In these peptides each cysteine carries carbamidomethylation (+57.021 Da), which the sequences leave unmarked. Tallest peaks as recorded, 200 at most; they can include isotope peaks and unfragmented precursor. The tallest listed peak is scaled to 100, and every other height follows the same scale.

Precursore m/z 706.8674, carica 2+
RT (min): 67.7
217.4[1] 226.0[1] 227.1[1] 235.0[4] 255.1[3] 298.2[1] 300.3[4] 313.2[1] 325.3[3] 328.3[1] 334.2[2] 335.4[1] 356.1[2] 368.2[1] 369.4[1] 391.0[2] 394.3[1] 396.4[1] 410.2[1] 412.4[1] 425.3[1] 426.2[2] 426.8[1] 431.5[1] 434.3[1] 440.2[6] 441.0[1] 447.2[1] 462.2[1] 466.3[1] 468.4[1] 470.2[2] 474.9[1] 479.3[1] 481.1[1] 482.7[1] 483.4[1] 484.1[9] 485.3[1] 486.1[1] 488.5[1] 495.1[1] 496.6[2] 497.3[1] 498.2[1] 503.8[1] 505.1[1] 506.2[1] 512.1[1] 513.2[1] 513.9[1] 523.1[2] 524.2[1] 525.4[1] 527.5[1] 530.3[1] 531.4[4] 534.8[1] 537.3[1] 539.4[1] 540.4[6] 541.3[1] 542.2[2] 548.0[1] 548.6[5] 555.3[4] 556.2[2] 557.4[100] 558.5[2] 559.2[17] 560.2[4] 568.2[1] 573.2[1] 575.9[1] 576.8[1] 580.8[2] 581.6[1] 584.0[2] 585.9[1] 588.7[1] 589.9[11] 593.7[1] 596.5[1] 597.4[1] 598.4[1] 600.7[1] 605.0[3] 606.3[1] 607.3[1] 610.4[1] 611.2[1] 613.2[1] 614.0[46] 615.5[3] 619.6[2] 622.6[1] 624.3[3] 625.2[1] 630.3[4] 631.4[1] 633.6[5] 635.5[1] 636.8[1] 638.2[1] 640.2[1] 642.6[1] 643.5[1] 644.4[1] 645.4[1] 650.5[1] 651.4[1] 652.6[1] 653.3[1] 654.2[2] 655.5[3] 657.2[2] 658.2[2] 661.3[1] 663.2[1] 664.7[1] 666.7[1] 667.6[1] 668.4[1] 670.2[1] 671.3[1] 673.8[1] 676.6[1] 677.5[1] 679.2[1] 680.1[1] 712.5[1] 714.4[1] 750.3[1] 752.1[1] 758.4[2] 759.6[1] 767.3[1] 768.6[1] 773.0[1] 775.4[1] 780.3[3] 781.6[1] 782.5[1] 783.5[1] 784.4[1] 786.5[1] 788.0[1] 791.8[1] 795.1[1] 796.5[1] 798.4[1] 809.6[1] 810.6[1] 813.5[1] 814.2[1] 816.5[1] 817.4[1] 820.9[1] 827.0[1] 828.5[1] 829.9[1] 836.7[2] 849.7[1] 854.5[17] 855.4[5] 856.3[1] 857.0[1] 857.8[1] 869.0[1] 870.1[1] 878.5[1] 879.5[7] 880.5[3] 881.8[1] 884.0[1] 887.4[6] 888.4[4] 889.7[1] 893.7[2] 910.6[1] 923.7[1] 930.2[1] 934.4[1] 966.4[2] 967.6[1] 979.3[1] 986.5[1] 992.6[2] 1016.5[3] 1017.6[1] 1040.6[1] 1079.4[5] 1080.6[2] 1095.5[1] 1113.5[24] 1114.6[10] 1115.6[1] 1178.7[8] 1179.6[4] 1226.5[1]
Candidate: SVLPEEKAPQVSE
Probability correct: 0.99
Formula: C61H101N15O23; Precursor mass error: +0.5 ppm; Intensity explained: 57%; Cleavages seen: 9 of 12; Protein match: Amino acid transporter 1 (aat1, Q9P5N2); Position in protein: 12-24; Precursor neutral mass: 1411.720 Da
Peaks accounted for: y2 +SE at 235.0, y3 +V at 334.2, y5 +PQ at 559.2, y6 +A at 630.3, y7 +K at 758.4, y8 +E at 887.4, y9 +E at 1016.5, y10 +P at 1113.5, y10²⁺ at 557.4, y11²⁺ +L at 614.0, b3 +SVL at 300.3, b8 at 854.5, b10 +PQ at 1079.4, b11 +V at 1178.7, b11²⁺ at 589.9, y5 isotope at 560.2, y6 isotope at 631.4, b8 isotope at 855.4, y8 isotope at 888.4, y9 isotope at 1017.6, b10 isotope at 1080.6, y10 isotope at 1114.6, b11 isotope at 1179.6

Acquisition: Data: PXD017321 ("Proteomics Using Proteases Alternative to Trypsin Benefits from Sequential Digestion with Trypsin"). Species: Schizosaccharomyces pombe OY26. Recorded for this sample: strain: oy26; material: whole cell lysate; extract: in-gel digest with GluC. The protein sample was treated with Glu-C for digestion. Instrument = LTQ Orbitrap Elite; fragmentation = CID. The fragment scans are low resolution (about ±0.5 m/z).